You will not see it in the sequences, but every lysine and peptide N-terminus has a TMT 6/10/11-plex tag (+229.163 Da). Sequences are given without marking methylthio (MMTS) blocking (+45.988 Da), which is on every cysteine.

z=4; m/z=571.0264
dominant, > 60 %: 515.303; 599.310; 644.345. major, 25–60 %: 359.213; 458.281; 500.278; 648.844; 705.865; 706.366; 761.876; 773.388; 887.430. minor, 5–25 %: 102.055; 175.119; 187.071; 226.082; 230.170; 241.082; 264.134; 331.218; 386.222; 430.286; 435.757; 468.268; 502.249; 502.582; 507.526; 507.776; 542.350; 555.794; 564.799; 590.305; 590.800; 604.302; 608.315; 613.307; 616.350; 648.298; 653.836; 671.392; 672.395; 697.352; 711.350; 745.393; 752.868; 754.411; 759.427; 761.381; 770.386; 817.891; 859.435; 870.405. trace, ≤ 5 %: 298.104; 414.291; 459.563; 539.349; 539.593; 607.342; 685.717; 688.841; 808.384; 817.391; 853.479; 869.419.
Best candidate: EVGEENVS[Phospho]EEVFRGHVR
Match confidence: secure, 99%
Error: +1.1 ppm
Share of listed intensity explained: 74%
Bond coverage: 13 of 16
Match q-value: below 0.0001
Organism: Mus musculus
Observed mass: 2280.076 Da
Interpreted peaks:
599.310,y10-98^2
644.345,b4
515.303,b3
458.281,b2
648.844,y11-98^2
359.213,b1
773.388,b5
887.430,b6
706.366,y12-98^2 M+1
705.865,y12-98^2
500.278,y8^2
102.055,imm. E
564.799,y9^2
175.119,y1
616.350,a4
435.757,y7^2
230.170,tag ion
430.286,a2
468.268,y4
648.298,y10^2
555.794,y9-18^2
770.386,y13-98^2
754.411,y6-17
745.393,a5
331.218,a1
187.071,GE internal
386.222,y6^2
870.405,b6-17
859.435,a6
869.419,b6-18
607.342,y5-17
853.479,y7-17

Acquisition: Sample species: Mus musculus. Conditions of this sample: strain: C57BL/6J; material: quadriceps muscle; extract: TiO2 phosphopeptide enrichment (acetyl-lysine flow-through); sex: male; mixed groups: young, aged, aged + Corylin, pooled reference. The sample was digested using trypsin. For these measurements the instrument was Orbitrap Fusion Lumos.